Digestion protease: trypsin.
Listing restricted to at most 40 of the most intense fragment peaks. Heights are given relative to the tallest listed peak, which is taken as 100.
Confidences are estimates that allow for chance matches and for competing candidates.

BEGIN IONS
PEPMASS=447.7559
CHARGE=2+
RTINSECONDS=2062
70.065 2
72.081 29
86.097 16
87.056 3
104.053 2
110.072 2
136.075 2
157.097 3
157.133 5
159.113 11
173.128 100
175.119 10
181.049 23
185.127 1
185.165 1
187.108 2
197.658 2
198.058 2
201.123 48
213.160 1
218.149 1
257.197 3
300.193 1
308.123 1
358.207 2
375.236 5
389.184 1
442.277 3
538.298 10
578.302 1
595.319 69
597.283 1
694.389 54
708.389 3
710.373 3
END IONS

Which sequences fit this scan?
- SLVGYSIR	99%

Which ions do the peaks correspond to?
72.081 -> imm V, 86.097 -> imm L/I, 136.075 -> imm Y, 157.097 -> VG internal, 173.128 -> a2+, 175.119 -> y1+, 185.165 -> LV-CO internal, 201.123 -> b2+, 213.160 -> LV internal, 300.193 -> b3+, 308.123 -> GYS internal, 358.207 -> y3-NH3+, 375.236 -> y3+, 538.298 -> y4+, 595.319 -> y5+, 694.389 -> y6+

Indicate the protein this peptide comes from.
RNA helicase (SMACR_07645, A0A8S8ZWU4), residues 762 to 769.